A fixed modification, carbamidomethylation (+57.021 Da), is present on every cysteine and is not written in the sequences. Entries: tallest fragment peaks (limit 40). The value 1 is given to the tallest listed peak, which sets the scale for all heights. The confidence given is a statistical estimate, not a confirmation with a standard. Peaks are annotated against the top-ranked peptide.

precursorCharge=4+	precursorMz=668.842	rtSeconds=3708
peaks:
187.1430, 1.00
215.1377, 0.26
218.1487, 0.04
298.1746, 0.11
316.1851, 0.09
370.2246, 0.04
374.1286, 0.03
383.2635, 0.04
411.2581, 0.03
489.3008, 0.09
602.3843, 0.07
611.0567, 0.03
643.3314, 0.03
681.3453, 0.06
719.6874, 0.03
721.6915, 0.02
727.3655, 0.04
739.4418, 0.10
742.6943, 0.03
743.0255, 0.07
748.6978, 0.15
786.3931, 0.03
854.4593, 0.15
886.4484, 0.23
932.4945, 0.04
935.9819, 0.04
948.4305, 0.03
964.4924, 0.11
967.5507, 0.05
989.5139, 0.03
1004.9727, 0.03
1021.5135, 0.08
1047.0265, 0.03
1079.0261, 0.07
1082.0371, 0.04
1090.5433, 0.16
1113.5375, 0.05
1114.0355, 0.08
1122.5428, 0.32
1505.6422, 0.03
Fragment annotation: 218.15 y2 | 489.30 y5 | 602.38 y6 | 739.44 y7 | 370.22 y7^2 | 967.55 y9 | 886.45 y16^2 | 935.98 y17^2 | 964.49 y18^2 | 643.33 y18^3 | 1021.51 y19^2 | 681.35 y19^3 | 1079.03 y20^2 | 719.69 y20^3 | 1122.54 y21^2 | 748.70 y21^3 | 786.39 y22^3 | 215.14 b2 | 316.19 b3 | 932.49 y18-CH4SO^2 | 989.51 y19-CH4SO^2 | 1047.03 y20-CH4SO^2 | 1090.54 y21-CH4SO^2 | 1113.54 y21-H2O^2 | 1114.04 y21-NH3^2 | 298.17 b3-H2O | 411.26 b4-H2O | 187.14 a2 | 374.13 int. SDNG
Matches:
* TLTISDNGVGM[Oxidation]TRDEVIDHLGTIAK (confident)
Mods: oxidation on M11 | Cleavages seen: 13 of 24 | Measured neutral mass: 2671.339 Da | Residues the ladder does not order: T1-L2, G10-V16, I17-D18, G21-I23, A24-K25

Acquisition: Digestion enzyme: trypsin. Instrument = Orbitrap Fusion Lumos; fragmentation = HCD.